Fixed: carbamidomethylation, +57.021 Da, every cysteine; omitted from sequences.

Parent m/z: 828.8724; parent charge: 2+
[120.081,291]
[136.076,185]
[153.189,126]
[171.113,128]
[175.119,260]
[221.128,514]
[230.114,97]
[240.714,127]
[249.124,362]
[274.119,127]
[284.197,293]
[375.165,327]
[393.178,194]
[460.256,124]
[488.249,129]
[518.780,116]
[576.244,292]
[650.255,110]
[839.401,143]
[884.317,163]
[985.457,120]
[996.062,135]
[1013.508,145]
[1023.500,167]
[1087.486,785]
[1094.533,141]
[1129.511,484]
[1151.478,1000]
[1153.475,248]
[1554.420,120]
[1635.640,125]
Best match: TFGSLPGLSM[Oxidation]CAEDR
P(correct): 90%
Precursor mass error: +1.1 ppm | Share of listed intensity explained: 60% | Bonds covered: 6 of 14 | Neutral mass: 1655.730 Da
Marked peaks:
[120.081,291] [F immonium]
[136.076,185] [n/a]
[153.189,126] [n/a]
[171.113,128] [int. GL]
[175.119,260] [y1]
[221.128,514] [a2]
[230.114,97] [n/a]
[240.714,127] [n/a]
[249.124,362] [b2]
[274.119,127] [n/a]
[284.197,293] [n/a]
[375.165,327] [b4-H2O]
[393.178,194] [b4]
[460.256,124] [n/a]
[488.249,129] [b5-H2O]
[518.780,116] [n/a]
[576.244,292] [y10++]
[650.255,110] [y5]
[839.401,143] [n/a]
[884.317,163] [y7]
[985.457,120] [n/a]
[996.062,135] [n/a]
[1013.508,145] [n/a]
[1023.500,167] [n/a]
[1087.486,785] [y10-CH4SO]
[1094.533,141] [n/a]
[1129.511,484] [n/a]
[1151.478,1000] [y10]
[1153.475,248] [n/a]
[1554.420,120] [n/a]
[1635.640,125] [n/a]

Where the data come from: Taxonomy: Homo sapiens. Conditions of this sample: material: wound fluid; clinical group: fingertip amputation wound; treatment: silicone finger cap. enzyme=trypsin. Measured on Q Exactive HF.